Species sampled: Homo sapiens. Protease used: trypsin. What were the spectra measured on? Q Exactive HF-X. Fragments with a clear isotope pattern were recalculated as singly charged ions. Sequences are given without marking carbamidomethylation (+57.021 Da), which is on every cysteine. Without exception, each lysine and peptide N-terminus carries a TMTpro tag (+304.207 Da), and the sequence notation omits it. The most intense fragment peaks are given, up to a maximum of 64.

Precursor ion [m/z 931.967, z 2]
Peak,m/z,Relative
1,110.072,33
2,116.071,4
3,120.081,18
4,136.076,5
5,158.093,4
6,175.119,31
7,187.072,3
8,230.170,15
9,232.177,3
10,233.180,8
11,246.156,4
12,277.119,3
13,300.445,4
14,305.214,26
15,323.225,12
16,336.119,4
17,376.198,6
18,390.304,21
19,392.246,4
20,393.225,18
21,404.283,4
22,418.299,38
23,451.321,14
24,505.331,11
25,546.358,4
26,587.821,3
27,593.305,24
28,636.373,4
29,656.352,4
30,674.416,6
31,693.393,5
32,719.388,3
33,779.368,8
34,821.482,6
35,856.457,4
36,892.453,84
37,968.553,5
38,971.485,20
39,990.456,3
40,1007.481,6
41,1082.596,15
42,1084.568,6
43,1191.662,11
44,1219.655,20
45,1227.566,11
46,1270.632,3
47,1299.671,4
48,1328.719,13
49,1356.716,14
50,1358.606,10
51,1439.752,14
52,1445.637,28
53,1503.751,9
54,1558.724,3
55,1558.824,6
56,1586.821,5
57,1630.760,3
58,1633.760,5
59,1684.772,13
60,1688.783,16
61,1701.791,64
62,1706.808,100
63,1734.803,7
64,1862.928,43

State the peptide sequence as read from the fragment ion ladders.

The 2+ precursor at m/z 931.967 corresponds to a neutral mass of 1861.919 Da.

y ladder from the C-terminus, baseline water + proton = 19.018:
y1 175.119: +156.101 = R
y2 246.156: +71.037 = A
y3 393.225: +147.069 = F
y5 593.305: +200.080 = a gap that may be A + E (this step gives no order)
y ion 779.368: +186.063 = a gap that may be W, or A + D, or E + G (this step gives no order)
y ion 892.453: +113.085 = L/I
y ion 1007.481: +115.028 = D
y ion 1227.566: +220.085 = a gap that may be G + Y (this step gives no order)
y ion 1358.606: +131.040 = M
y ion 1445.637: +87.031 = S
Last y ion to MH+: 417.29 = L/I with the terminal +304.21

b ladder from the N-terminus, baseline proton = 1.007:
b1 418.299: +417.292 = L/I with the terminal +304.21
b2 505.331: +87.032 = S
b3 636.373: +131.042 = M
b4 693.393: +57.020 = G
b5 856.457: +163.064 = Y
b6 971.485: +115.028 = D
b7 1084.568: +113.083 = L/I
b ion 1270.632: +186.064 = a gap that may be W, or A + D, or E + G (this step gives no order)

Result: LSMGYDL[186.064][200.080]FAR, incomplete where a mass is shown. Each L may be isoleucine.

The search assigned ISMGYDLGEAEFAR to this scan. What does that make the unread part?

186.064 = GE (calculated 186.064)
200.080 = AE (calculated 200.080)
Whole peptide: calculated 1861.920 Da, measured 1861.919.

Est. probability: 99%
Ions assigned: 120.081 is Imm-F | 136.076 is Imm-Y | 158.093 is y1-NH3 | 175.119 is y1 | 187.072 is internal-GE | 246.156 is y2 | 277.119 is internal-EF | 305.214 is whole tag | 336.119 is internal-GYD | 376.198 is y3-NH3 | 390.304 is a1 | 393.225 is y3 | 418.299 is b1 | 505.331 is b2 | 593.305 is y5 | 636.373 is b3 | 693.393 is b4 | 779.368 is y7 | 856.457 is b5 | 892.453 is y8 | 971.485 is b6 | 990.456 is y9-NH3 | 1007.481 is y9 | 1084.568 is b7 | 1227.566 is y11 | 1270.632 is b9 | 1358.606 is y12 | 1445.637 is y13 | 1862.928 is prec